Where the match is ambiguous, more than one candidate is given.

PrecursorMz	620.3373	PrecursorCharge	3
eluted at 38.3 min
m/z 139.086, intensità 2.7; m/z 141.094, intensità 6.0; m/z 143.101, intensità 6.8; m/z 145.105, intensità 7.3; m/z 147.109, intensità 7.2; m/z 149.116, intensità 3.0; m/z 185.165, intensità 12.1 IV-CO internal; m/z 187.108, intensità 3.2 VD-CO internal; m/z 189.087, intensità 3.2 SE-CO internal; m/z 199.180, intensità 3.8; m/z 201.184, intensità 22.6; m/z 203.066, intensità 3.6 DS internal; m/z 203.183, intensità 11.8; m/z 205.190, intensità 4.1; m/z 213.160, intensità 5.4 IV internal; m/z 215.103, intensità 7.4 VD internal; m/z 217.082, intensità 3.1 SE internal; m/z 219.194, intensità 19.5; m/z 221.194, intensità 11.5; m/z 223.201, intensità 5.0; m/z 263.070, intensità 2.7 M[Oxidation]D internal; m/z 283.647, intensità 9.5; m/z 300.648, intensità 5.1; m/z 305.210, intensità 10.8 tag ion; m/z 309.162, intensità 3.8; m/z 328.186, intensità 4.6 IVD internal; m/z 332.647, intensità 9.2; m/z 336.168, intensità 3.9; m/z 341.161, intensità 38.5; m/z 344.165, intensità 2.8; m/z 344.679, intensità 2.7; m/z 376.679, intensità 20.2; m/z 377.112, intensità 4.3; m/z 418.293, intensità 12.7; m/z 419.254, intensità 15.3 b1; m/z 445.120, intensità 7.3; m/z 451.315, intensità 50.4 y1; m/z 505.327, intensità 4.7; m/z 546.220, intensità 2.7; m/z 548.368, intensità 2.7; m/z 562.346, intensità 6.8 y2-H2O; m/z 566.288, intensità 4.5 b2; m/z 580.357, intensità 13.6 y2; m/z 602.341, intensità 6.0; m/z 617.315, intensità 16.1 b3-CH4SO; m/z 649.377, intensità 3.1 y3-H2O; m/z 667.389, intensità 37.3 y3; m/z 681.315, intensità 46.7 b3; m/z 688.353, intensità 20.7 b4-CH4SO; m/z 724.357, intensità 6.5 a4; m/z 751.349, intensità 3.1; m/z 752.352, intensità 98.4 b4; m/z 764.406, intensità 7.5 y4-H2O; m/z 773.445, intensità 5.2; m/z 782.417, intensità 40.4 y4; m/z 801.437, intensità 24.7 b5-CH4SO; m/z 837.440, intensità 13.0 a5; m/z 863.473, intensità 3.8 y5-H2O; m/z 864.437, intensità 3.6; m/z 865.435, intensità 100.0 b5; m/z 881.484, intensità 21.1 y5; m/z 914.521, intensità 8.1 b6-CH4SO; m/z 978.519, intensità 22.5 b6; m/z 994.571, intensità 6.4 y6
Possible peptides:
* [iTRAQ8plex]-NM[Oxidation]DAIIVDSEK[iTRAQ8plex] | near certain
Modified residues: an iTRAQ 8-plex tag on the N-terminus, oxidation on M2 and an iTRAQ 8-plex tag on K11
Elemental formula: C65[13C]14H135N19[15N]2O27S
Precursor error: -3.6 ppm
Share of listed intensity explained: 71%
Backbone bonds with an ion: 10 of 10
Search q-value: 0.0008
Order not shown by the fragments: none

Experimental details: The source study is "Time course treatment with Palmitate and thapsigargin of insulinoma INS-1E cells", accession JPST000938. Organism(s): Rattus rattus. Conditions of this sample: material: INS-1E insulinoma cells; strain: INS-1E. Digestion enzyme: trypsin. How were the spectra acquired? On LTQ Orbitrap Velos, using HCD.